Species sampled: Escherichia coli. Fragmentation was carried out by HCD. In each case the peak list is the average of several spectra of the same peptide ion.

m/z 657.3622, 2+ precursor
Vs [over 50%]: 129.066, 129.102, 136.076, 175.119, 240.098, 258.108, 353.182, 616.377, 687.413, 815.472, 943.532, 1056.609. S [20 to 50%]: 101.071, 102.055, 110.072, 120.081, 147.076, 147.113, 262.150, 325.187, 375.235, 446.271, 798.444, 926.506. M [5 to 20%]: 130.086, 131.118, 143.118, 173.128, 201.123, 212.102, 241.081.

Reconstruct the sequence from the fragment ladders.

The precursor ion (m/z 657.3622, charge 2+) has a neutral mass of 1312.710 Da.

With water plus a proton (19.018) as the starting point, the y ladder from the C-terminus reads:
y1 175.119: +156.101 = R
y2 262.150: +87.031 = S
y3 375.235: +113.085 = L/I
y4 446.271: +71.036 = A
y6 616.377: +170.106 = possibly A + V, or G + L/I
y7 687.413: +71.036 = A
y8 815.472: +128.059 = Q
y9 943.532: +128.060 = Q
y10 1056.609: +113.077 = L/I
Last y ion to MH+: 257.11 = possibly A + W, or E + Q

Partial sequence: [257.11 Da]LQQA[170.106 Da]ALSR. Each L may be isoleucine.

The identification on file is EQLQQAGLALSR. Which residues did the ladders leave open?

257.11 = EQ (calculated 257.101)
170.106 = GL (calculated 170.106)
Total: 1312.710 Da calculated, 1312.710 Da from the precursor.

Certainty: 99%
Fragment ions: 101.07 is immonium Q, 102.06 is a1, 129.07 is int(AG), 173.13 is int(LS-CO), 175.12 is y1, 201.12 is int(LS), 240.10 is b2-H2O, 241.08 is b2-NH3, 258.11 is b2, 262.15 is y2, 353.18 is b3-H2O, 375.24 is y3, 446.27 is y4, 616.38 is y6, 687.41 is y7, 798.44 is y8-NH3, 815.47 is y8, 926.51 is y9-NH3, 943.53 is y9, 1056.61 is y10